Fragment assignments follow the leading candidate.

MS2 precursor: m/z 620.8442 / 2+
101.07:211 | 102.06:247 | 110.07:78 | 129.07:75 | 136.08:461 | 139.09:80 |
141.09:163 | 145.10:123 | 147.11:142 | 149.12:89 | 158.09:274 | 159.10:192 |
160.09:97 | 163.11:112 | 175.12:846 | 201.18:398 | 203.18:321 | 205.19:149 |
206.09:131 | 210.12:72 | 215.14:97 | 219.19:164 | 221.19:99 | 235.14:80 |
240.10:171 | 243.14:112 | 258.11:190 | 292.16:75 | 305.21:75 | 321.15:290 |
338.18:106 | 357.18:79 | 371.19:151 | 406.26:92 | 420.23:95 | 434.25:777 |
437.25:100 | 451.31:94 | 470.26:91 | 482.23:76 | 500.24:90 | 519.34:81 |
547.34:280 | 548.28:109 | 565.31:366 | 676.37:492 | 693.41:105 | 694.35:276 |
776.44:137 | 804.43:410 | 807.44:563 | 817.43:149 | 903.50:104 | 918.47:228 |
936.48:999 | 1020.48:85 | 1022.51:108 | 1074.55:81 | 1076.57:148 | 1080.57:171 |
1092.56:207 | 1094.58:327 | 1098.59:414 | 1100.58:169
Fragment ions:
m/z 175.12: y1
m/z 338.18: y2
m/z 437.25: y3
m/z 565.31: y4
m/z 694.35: y5
m/z 807.44: y6
m/z 434.25: b1
m/z 547.34: b2
m/z 676.37: b3
m/z 804.43: b4
m/z 903.50: b5
m/z 158.09: y1-NH3
m/z 321.15: y2-NH3
m/z 420.23: y3-NH3
m/z 548.28: y4-NH3
m/z 406.26: a1
m/z 519.34: a2
m/z 776.44: a4
m/z 215.14: internal IE-CO
m/z 240.10: internal EQ-H2O
m/z 243.14: internal IE
m/z 258.11: internal EQ
m/z 371.19: internal IEQ
m/z 470.26: internal IEQV
m/z 101.07: imm Q
m/z 102.06: imm E
m/z 136.08: imm Y
m/z 305.21: cleaved tag
Candidate: (itraq8)-EIEQVYR - confident, 99%
Modifications: an iTRAQ 8-plex tag on the N-terminus
Monoisotopic mass: 1239.6766 Da
Precursor mass error: -2.2 ppm
Matched intensity: 54%
Bond coverage: 6 of 6
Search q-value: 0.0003
Measured neutral mass: 1239.674 Da

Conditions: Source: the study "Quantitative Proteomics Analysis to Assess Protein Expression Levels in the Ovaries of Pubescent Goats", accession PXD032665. Taxonomy: Capra hircus. Recorded for this sample: strain: Anhui white goat; material: ovary; itraq mix: prepubertal and pubertal ovaries. The proteins were cleaved with trypsin. Data acquired on Q Exactive HF.